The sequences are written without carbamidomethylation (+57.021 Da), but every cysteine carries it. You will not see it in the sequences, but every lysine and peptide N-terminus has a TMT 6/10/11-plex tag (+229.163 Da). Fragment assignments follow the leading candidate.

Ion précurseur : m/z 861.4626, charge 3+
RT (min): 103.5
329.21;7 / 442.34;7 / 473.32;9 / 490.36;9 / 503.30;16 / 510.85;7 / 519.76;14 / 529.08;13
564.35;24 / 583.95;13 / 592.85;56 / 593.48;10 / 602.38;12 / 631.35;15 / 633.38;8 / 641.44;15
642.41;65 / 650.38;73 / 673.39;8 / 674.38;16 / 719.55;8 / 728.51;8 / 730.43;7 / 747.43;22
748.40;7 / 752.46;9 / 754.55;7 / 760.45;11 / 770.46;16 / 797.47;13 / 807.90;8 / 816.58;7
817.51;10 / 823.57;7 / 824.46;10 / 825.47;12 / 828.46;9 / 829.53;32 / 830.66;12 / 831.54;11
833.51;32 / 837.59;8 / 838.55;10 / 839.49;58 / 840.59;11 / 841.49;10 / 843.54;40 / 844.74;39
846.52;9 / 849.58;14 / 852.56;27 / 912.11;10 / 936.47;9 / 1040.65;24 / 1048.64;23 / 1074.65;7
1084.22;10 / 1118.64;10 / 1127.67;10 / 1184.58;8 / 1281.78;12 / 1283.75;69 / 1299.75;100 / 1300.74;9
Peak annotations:
y5 503.30
y6 +V 602.38
y7 +A 673.39
y8 +S 760.45
y15 1299.75
y15(2+) 650.38
y17(2+) +GV 728.51
b2 +VL 442.34
b6 770.46
b12 1184.58
b13 +V 1283.75
b13(2+) 642.41
b20(2+) 912.11
b23(2+) +SAV 1040.65
b24(2+) +S 1084.22
y15-18(2+) 641.44
b6-18 752.46
b7-18 823.57
b19-18(2+) 846.52
b12(2+) or y14-18(2+) 592.85
b25-18(2+) or y27-18(2+) 1118.64
y15 isotope 1300.74
Plausible peptides:
1. VLSGPSAGSAAGVPGGTGGLSAVSSGPR (prob. 90%)
Formula: C106[13C]4H185N32[15N]O38
Calculated mass: 2581.3663 Da
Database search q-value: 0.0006
From protein: Proline-, glutamic acid- and leucine-rich protein 1 (PELP1, Q8IZL8)
Peptide ends: one end was not made by the enzyme
Residues the ladder does not order: V1-L2, S3-S6, A7-A11, P14-L20, S25-R28

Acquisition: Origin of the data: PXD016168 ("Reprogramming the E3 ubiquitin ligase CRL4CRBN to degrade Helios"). The analysed material came from Homo sapiens. Recorded for this sample: run type: fraction series; strain: Jurkat; material: cells; health: T-cell acute lymphoblastic leukemia cell line; time: 4 hours; tmt channels: vehicle (DMSO) x3, ALV1 1 µM, ALV2 1 µM; fraction: 8. The protease used was trypsin. Data were collected with CID fragmentation on Orbitrap Fusion Lumos. Fragment tolerance: 0.5 m/z.